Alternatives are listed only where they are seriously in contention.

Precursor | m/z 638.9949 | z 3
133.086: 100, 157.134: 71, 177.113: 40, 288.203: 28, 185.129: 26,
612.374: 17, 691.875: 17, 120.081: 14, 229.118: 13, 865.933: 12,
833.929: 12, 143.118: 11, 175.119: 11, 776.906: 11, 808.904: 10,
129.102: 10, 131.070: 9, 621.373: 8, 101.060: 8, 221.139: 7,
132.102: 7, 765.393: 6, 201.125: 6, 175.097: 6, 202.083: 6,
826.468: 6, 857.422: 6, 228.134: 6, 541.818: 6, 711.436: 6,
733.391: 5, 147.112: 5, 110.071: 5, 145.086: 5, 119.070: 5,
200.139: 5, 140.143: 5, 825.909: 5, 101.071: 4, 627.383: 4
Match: ALNSM[+15.9949]GQDLE[+57.0215]RPLELR (0.65)
Precursor neutral mass: 1913.963 Da
What each peak is: 175.119 y1, 288.203 y2, 627.383 y5, 541.818 y8++, 691.875 y11++, 765.393 y12++, 808.904 y13++, 865.933 y14++, 185.129 b2, 733.391 y12-CH4SO++, 776.906 y13-CH4SO++, 833.929 y14-CH4SO++, 857.422 y14-NH3++, 157.134 a2, 101.071 Imm-Q

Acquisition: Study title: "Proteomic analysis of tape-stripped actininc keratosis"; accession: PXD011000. Source species: Homo sapiens. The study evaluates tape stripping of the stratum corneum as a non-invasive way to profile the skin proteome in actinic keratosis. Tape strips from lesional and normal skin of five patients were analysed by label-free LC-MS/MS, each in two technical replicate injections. Proteins were digested with trypsin. Instrument: Q Exactive; fragmentation: HCD.